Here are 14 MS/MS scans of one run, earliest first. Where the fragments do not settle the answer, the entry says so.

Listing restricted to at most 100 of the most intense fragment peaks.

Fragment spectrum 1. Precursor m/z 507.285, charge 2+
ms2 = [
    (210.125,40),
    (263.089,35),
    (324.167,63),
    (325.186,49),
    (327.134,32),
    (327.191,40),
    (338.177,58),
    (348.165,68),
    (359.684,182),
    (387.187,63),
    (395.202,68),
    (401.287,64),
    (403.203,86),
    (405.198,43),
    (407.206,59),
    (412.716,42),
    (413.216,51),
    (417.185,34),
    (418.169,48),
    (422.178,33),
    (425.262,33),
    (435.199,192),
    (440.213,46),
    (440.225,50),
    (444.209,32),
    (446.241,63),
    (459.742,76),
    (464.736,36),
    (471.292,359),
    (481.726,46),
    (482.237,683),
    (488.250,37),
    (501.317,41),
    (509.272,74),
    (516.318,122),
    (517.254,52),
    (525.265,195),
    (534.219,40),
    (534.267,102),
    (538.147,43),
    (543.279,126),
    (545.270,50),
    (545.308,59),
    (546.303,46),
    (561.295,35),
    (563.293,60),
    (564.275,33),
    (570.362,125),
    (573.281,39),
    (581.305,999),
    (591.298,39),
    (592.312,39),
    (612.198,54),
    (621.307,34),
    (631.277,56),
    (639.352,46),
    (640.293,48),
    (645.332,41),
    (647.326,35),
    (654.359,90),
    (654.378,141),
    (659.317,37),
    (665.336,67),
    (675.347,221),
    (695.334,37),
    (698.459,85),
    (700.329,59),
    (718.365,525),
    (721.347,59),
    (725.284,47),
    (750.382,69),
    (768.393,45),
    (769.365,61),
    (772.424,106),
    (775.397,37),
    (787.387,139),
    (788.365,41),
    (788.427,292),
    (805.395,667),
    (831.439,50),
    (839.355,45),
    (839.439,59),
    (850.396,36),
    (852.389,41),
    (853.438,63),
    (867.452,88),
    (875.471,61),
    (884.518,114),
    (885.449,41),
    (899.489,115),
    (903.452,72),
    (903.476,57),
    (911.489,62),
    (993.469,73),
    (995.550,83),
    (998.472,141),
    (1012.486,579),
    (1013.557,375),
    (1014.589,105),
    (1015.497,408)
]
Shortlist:
1) EGEKVPQVK (highly likely)
Chemical formula: C44H76N12O15; Monoisotopic mass: 1012.5553 Da; Observed mass: 1012.555 Da
Interpreted peaks: 444.21 b4; 471.29 y4; 525.27 b5-H2O; 543.28 b5; 570.36 y5; 698.46 y6; 750.38 b7-H2O; 768.39 b7; 867.45 b8; 884.52 y8; 1013.56 parent

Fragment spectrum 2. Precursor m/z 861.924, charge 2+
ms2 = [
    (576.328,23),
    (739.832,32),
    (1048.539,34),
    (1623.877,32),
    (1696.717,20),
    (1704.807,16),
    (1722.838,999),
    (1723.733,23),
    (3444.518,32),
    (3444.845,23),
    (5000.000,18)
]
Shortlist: no confident match
Observed mass: 1721.833 Da

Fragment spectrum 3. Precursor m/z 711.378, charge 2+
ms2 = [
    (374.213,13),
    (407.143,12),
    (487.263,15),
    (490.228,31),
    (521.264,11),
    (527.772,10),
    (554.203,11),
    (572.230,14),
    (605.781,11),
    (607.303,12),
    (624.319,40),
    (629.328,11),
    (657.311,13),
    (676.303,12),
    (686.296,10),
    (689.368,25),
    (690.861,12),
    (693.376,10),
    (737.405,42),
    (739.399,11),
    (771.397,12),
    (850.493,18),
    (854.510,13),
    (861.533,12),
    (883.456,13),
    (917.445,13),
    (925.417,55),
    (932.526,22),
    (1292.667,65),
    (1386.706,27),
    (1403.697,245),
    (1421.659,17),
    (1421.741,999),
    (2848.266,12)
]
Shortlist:
1) RVTYVVVDEADR (less likely)
Observed mass: 1420.741 Da
Interpreted peaks: 490.23 y4; 624.32 b11++; 932.53 b8; 1421.74 parent

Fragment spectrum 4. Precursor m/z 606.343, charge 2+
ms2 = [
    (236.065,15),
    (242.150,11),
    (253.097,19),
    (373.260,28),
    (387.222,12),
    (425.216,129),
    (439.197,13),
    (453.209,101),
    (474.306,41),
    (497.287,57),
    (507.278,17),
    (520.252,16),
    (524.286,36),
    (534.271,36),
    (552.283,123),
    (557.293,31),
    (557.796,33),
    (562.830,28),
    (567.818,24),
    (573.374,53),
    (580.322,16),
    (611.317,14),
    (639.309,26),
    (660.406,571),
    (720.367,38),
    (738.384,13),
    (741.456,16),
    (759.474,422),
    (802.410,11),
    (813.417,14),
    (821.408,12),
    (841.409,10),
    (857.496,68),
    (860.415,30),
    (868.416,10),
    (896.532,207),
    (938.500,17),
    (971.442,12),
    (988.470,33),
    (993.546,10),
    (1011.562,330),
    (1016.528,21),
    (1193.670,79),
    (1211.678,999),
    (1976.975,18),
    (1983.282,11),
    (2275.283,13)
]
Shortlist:
1) SLHDVSKAAKR (about even)
2) SLDHVSKAAKR (less likely)
Observed mass: 1210.671 Da
Interpreted peaks, taking the likeliest candidate: 453.21 b4; 497.29 y9-H2O++; 534.27 b5-H2O; 552.28 b5; 562.83 y10++; 573.37 y5; 639.31 b6; 660.41 y6; 759.47 y7; 821.41 b8-NH3; 857.50 y8-NH3; 993.55 y9-H2O; 1011.56 y9; 1211.68 parent

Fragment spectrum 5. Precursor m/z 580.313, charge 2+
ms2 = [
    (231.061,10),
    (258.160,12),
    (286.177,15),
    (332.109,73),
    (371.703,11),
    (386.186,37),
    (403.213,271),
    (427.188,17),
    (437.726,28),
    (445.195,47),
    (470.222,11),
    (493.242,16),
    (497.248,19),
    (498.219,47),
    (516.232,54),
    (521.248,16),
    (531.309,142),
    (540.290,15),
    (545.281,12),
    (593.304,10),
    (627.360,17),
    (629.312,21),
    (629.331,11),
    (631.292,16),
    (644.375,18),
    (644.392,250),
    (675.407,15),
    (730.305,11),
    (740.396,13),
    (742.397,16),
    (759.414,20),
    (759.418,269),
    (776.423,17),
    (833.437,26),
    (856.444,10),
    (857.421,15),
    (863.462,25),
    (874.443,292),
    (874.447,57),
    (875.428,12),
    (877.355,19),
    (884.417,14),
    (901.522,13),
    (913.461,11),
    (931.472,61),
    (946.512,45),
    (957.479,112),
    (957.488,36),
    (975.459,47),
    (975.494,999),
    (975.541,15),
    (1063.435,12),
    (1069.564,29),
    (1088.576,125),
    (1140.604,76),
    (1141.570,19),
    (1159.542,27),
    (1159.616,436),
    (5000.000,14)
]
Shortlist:
1) AVTEDLKPMR (about even)
2) AVTDELKPMR (less likely)
Observed mass: 1158.611 Da
Interpreted peaks, taking the likeliest candidate: 371.70 y6-NH3++; 386.19 y3-NH3; 403.21 y3; 445.20 internal-VTED; 498.22 b5-H2O; 516.23 b5; 531.31 y4; 627.36 y5-NH3; 629.31 b6; 644.39 y5; 742.40 y6-NH3; 759.42 y6; 1088.58 y9; 1159.62 parent

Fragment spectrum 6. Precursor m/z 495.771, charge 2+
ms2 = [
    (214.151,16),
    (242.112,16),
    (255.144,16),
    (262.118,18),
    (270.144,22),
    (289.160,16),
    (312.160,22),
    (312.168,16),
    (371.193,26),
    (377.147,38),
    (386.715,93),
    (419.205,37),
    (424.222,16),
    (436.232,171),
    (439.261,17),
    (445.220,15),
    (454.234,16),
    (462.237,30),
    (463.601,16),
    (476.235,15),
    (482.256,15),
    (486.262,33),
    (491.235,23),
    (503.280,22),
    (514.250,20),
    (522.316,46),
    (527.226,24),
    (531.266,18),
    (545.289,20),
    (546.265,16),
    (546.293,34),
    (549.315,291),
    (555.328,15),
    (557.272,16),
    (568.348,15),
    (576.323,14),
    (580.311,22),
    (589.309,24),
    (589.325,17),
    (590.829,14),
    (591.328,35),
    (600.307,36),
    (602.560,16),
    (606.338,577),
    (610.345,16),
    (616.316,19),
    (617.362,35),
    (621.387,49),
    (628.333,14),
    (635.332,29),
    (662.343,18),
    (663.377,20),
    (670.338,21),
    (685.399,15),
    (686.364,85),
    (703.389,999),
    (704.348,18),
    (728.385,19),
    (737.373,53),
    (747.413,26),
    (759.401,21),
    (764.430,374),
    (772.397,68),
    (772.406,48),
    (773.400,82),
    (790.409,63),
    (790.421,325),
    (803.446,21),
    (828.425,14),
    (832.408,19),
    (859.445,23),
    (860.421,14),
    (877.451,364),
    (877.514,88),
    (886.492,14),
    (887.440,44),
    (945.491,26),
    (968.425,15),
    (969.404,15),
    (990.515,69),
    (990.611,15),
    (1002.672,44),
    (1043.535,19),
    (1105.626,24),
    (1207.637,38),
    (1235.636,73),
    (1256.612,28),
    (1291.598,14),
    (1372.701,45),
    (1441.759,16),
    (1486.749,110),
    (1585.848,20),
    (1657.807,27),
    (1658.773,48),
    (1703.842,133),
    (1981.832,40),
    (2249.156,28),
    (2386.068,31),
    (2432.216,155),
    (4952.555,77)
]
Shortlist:
1) ISSPGLFNR (more likely than not)
2) ISSPGFLNR (less likely)
Observed mass: 989.527 Da
Interpreted peaks, taking the likeliest candidate: 242.11 internal-SPG; 262.12 internal-FN; 270.14 b3-H2O; 289.16 y2; 419.21 y3-NH3; 424.22 b5-H2O; 436.23 y3; 549.32 y4; 589.31 y5-NH3; 606.34 y5; 686.36 y6-NH3; 703.39 y6; 772.41 y7-H2O; 773.40 y7-NH3; 790.42 y7; 859.45 y8-H2O; 860.42 y8-NH3; 877.45 y8

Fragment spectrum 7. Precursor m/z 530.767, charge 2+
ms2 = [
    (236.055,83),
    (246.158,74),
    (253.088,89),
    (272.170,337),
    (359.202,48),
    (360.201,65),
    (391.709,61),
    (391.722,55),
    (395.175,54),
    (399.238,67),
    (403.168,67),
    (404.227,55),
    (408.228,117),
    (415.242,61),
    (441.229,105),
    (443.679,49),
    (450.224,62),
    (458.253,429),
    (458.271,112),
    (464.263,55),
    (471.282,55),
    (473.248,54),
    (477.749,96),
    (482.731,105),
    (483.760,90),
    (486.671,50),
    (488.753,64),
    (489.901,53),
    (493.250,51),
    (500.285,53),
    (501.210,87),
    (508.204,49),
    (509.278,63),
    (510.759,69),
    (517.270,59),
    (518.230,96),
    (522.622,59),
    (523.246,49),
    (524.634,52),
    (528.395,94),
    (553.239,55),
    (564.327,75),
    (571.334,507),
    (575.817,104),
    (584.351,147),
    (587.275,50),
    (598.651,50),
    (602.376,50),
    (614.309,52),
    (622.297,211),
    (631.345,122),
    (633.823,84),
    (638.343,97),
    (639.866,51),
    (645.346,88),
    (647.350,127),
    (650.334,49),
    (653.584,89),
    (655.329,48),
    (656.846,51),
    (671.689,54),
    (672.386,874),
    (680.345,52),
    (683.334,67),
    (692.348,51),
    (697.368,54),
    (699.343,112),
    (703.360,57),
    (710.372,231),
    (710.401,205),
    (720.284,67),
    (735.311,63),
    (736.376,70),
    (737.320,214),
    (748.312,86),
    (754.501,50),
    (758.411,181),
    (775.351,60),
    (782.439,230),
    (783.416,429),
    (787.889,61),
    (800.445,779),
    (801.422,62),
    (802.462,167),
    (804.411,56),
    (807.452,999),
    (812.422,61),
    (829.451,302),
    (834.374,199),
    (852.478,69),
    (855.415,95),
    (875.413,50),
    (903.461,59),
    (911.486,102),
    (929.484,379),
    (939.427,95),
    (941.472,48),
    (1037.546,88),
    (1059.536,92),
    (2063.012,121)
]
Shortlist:
1) C[Carbamidomethyl]DLTIPWR (about even)
Observed mass: 1059.519 Da
Interpreted peaks: 441.23 y3-NH3; 458.25 y3; 571.33 y4; 672.39 y5

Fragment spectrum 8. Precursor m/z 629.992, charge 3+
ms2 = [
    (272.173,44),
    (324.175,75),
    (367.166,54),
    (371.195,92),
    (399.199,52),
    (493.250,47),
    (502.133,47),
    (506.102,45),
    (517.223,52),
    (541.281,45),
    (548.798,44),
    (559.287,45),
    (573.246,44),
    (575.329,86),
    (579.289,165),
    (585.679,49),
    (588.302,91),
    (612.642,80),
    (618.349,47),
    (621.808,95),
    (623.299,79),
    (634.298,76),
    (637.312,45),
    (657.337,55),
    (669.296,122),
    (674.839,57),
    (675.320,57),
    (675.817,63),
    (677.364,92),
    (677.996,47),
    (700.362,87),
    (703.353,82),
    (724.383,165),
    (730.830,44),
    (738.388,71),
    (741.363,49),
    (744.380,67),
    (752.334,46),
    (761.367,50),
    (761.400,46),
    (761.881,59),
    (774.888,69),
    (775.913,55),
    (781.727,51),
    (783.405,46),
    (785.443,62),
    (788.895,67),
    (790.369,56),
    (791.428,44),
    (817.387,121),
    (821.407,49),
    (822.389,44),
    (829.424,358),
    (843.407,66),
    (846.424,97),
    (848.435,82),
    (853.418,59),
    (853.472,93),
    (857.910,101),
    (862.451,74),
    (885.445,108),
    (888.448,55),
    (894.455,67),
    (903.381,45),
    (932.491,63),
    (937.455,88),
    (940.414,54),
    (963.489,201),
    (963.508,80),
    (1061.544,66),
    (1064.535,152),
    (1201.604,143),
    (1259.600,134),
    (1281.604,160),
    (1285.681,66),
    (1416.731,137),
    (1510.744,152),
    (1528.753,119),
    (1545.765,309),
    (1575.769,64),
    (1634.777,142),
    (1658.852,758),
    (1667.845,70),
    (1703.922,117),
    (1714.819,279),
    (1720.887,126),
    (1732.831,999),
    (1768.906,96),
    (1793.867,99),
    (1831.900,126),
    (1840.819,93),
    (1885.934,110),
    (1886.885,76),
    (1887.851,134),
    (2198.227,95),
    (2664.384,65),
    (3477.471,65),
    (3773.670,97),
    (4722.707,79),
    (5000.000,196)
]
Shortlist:
1) TQIEQLNEFKEHLMK (more likely than not)
Observed mass: 1886.954 Da
Interpreted peaks: 579.29 y9-H2O++; 588.30 y9++; 657.34 y5; 700.36 y11-NH3++; 785.44 y6; 821.41 y13-NH3++; 885.45 y14-NH3++; 932.49 y7; 1061.54 y8; 1416.73 y11; 1528.75 y12-NH3; 1545.77 y12; 1658.85 y13; 1768.91 y14-H2O

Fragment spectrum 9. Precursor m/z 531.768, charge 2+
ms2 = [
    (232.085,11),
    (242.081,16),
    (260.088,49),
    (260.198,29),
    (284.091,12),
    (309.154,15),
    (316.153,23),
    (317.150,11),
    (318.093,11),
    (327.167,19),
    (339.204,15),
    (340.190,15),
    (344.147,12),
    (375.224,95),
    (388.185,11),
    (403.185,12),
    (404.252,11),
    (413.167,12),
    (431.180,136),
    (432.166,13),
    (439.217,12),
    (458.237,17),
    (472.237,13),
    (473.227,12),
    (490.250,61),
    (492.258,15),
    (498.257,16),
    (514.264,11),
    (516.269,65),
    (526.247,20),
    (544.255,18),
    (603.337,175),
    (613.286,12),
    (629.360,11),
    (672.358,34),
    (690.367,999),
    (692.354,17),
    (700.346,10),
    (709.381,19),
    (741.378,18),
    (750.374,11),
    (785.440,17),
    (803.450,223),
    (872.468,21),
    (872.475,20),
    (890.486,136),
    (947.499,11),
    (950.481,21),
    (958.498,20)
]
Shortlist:
1) DGSISLDDLK (almost certain)
Chemical formula: C44H75N11O19; Monoisotopic mass: 1061.5241 Da; Observed mass: 1061.521 Da
Interpreted peaks: 242.08 b3-H2O; 260.09 b3; 260.20 y2; 316.15 internal-SLD; 344.15 internal-LDD; 375.22 y3; 431.18 internal-SLDD; 472.24 y4-H2O; 473.23 y4-NH3; 490.25 y4; 603.34 y5; 672.36 y6-H2O; 690.37 y6; 785.44 y7-H2O; 803.45 y7; 872.48 y8-H2O; 890.49 y8; 947.50 y9

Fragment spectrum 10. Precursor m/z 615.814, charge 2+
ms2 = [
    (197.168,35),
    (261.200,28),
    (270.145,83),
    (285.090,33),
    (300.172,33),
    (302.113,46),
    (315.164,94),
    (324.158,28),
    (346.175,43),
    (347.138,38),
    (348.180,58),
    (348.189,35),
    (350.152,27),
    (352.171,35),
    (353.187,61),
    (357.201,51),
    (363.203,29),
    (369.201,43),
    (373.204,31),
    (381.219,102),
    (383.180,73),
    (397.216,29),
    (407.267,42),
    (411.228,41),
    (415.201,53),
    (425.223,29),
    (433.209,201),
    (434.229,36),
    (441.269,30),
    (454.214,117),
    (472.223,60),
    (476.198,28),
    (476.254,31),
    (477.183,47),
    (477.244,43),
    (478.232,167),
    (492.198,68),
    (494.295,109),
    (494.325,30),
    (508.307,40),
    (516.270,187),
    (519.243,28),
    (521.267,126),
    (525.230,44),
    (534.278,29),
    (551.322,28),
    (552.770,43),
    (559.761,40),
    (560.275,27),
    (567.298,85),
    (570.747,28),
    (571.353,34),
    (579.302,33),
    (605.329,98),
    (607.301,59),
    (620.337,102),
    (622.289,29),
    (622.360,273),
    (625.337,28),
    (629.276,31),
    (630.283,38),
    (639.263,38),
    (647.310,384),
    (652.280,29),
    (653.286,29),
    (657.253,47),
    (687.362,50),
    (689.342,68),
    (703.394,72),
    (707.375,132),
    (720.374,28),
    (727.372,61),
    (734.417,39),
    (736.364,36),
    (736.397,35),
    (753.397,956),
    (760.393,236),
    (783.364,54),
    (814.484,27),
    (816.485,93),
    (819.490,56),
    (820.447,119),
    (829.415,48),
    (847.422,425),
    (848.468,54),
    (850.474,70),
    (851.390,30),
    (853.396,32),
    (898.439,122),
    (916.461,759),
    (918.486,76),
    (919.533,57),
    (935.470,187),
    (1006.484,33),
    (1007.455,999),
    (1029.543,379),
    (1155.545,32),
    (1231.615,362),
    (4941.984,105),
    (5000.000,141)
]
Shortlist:
1) SNLYMQSFLK (highly likely)
Chemical formula: C56H87N13O16S; Monoisotopic mass: 1229.6114 Da; Observed mass: 1229.613 Da
Interpreted peaks: 315.16 b3; 347.14 internal-MQS; 407.27 y3; 476.25 internal-QSFL; 478.23 b4; 494.30 y4; 605.33 y5-NH3; 607.30 parent-NH3++; 622.36 y5; 736.36 y6-NH3; 753.40 y6; 898.44 y7-H2O; 916.46 y7; 1029.54 y8

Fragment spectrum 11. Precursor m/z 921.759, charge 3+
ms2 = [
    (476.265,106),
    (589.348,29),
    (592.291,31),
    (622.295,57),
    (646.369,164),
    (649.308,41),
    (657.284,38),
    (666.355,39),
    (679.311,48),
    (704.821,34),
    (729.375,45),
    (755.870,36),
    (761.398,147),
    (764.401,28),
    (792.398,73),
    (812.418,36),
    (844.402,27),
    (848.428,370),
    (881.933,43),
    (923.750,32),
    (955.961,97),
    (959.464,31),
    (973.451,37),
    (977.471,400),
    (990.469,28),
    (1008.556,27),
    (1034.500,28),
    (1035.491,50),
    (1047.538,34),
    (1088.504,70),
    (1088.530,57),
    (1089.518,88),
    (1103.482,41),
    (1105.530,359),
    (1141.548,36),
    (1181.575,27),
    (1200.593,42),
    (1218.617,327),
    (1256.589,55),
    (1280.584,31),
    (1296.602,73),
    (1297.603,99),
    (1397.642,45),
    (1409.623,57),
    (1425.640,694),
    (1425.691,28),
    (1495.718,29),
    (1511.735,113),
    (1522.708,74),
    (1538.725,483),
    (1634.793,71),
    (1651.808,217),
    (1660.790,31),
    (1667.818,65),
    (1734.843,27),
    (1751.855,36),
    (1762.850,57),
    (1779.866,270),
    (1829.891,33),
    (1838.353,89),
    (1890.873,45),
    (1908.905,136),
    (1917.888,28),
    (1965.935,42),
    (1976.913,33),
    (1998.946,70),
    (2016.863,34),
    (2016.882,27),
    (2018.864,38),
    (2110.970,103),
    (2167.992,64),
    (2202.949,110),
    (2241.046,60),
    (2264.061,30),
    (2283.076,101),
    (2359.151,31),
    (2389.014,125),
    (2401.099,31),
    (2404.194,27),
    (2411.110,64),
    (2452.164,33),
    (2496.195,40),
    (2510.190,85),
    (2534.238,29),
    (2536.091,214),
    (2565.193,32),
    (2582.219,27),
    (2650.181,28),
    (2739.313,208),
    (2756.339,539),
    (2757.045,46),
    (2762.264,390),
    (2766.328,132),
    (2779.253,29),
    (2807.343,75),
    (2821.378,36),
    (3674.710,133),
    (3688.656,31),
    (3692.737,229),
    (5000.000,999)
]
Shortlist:
1) MDSFVQFEKKGVNNAGC[Carbamidomethyl]QYNGLTR (less likely)
2) SSYANKHSISC[Carbamidomethyl]LC[Carbamidomethyl]ENEHNAERTR (less likely)
Observed mass: 2762.255 Da
Interpreted peaks, taking the likeliest candidate: 649.31 b11++; 755.87 b13++; 881.93 y16-NH3++; 1280.58 b11-NH3; 1297.60 b11; 1634.79 y15-NH3; 1651.81 y15; 1734.84 b16-H2O; 1762.85 y16-NH3; 1779.87 y16; 1890.87 y17-H2O; 1908.91 y17; 2283.08 y20

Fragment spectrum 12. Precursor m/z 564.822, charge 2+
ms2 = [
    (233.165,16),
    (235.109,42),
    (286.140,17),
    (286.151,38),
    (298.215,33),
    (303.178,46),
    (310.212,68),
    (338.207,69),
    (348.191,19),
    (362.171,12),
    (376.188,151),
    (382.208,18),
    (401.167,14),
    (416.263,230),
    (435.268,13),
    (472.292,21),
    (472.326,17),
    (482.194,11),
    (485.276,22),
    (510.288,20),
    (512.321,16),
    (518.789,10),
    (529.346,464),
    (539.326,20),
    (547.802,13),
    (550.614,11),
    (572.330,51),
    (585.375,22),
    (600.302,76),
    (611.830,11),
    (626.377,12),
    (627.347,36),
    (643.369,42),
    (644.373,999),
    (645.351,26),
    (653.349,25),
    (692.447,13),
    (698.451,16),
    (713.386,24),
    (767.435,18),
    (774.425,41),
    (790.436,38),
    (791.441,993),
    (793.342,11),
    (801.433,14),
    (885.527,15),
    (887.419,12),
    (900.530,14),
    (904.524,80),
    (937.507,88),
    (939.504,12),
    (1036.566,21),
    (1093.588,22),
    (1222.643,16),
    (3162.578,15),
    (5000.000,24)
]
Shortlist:
1) [Gln->pyro-Glu]-QLIFDIIQR (highly likely)
Chemical formula: C53H85N13O14; Monoisotopic mass: 1127.6339 Da; Observed mass: 1127.629 Da
Interpreted peaks: 286.15 y2-NH3; 303.18 y2; 310.21 a3; 338.21 b3; 376.19 internal-IFD; 416.26 y3; 485.28 b4; 512.32 y4-NH3; 529.35 y4; 600.30 b5; 627.35 y5-NH3; 644.37 y5; 713.39 b6; 791.44 y6; 904.52 y7; 937.51 b8-NH3

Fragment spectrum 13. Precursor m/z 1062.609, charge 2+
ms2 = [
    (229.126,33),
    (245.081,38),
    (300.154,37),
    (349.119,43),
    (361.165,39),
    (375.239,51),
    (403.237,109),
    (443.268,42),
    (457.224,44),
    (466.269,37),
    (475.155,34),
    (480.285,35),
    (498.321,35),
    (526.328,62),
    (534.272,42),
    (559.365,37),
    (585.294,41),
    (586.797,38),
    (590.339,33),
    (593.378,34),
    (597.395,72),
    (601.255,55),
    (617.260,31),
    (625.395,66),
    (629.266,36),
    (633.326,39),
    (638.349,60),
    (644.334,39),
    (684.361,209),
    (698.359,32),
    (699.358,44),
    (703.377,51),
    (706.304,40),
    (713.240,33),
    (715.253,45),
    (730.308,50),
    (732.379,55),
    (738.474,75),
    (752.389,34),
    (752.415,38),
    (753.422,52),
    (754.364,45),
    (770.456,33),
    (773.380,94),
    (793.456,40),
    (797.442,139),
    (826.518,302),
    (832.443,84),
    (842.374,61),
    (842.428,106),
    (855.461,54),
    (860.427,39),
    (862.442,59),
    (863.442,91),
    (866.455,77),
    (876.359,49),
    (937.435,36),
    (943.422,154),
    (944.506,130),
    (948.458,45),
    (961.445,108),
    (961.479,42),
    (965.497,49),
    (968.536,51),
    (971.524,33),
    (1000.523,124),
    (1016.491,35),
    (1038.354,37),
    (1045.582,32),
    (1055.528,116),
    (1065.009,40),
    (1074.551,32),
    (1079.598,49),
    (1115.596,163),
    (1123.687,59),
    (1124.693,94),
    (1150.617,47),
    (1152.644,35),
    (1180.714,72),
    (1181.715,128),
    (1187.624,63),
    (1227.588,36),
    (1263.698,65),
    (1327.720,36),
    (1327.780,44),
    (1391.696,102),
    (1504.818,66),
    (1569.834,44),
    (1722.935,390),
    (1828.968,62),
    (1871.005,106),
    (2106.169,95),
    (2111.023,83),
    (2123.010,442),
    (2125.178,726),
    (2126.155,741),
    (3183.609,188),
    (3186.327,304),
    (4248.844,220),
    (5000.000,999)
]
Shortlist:
1) VGILDADIFGPSIPTLLNLR (more likely than not)
Observed mass: 2123.203 Da
Interpreted peaks: 480.29 b5-H2O; 684.36 b7; 797.44 b8; 826.52 y7; 944.51 b9; 1123.69 y10; 1180.71 y11; 1327.78 y12

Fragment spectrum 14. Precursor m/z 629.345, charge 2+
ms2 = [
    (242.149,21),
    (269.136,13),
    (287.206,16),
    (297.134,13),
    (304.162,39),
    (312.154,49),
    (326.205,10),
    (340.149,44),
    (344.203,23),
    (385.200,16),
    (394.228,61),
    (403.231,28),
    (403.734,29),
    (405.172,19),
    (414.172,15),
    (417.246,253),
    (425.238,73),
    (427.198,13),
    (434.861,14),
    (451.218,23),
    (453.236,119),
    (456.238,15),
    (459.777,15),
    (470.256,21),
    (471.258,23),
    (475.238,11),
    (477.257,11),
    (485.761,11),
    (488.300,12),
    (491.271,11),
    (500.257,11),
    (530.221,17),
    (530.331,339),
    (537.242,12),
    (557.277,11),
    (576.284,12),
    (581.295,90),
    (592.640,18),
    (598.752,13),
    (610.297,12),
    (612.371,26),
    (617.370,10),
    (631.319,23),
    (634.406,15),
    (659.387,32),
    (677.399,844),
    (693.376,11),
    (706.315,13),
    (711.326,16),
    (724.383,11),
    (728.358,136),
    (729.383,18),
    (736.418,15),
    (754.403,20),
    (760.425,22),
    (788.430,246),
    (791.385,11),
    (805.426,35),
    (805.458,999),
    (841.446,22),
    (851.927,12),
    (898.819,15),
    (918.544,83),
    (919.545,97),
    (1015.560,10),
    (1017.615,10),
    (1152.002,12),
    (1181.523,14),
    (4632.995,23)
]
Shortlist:
1) [Gln->pyro-Glu]-QDIIKM[Oxidation]LVGNK (less likely)
Observed mass: 1256.675 Da
Interpreted peaks: 312.15 a3; 340.15 b3; 403.23 y7++; 403.73 y7++ iso1; 417.25 y4; 425.24 a4; 453.24 b4; 459.78 y8++; 530.33 y5; 711.33 b6-NH3; 728.36 b6; 788.43 y7-NH3; 805.46 y7; 841.45 b7; 918.54 y8; 919.55 y8 iso1

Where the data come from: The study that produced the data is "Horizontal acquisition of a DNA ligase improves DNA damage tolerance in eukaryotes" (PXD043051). Species: Adineta vaga. Experimental condition: material: whole animal soluble protein extract. Proteolysis was carried out with trypsin. Data were collected on timsTOF Pro.